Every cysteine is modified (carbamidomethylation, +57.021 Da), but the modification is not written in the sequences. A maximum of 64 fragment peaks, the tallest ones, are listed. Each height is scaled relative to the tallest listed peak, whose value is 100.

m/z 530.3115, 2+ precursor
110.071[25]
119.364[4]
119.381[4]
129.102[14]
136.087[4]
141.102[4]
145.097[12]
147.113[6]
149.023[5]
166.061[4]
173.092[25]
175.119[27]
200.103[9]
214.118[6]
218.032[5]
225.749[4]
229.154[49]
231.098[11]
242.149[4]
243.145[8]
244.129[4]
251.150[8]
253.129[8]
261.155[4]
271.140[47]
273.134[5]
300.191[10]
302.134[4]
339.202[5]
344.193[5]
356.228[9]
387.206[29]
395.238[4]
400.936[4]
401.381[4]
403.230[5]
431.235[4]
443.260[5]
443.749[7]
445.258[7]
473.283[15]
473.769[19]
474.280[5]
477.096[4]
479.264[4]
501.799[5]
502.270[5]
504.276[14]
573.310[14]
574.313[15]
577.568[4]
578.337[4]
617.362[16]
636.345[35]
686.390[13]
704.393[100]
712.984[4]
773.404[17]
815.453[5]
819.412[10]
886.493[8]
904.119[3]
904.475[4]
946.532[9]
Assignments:
y1	175.119
y3	403.230
y4	504.276
y5	617.362
y6	704.393
y7	946.532
y7++	473.769
b2	356.228
b3	443.260
y4-NH3++	244.129
b2-NH3	339.202
What it could be:
- LK(gg)SLTVER (99%)
Modified residues: a diglycine remnant of ubiquitin on K2
Chemical formula: C45H82N14O15
Share of listed intensity explained: 29%
Cleavages seen: 6 of 7
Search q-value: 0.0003
Protein: Clathrin assembly protein AP180 and related proteins, contain ENTH domain (A0A0F7SL50)
Organism: Phaffia rhodozyma
Precursor neutral mass: 1058.608 Da
Stretches of unproven order: V6-E7
Probable co-eluting peptide: TAAQIAAAANR, charge 2, m/z 529.29; its peaks: b2 173.092, y4 431.235, y5 502.270, y6 573.310, y7 686.390

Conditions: Sample origin: Phaffia rhodozyma. Experimental condition: strain: CBS 6938; material: cells; time: 12 h culture; extract: K-ε-GG ubiquitin remnant peptide enrichment. Peptides were produced with trypsin as the protease. Precursors were fragmented using HCD; instrument: Q Exactive HF-X.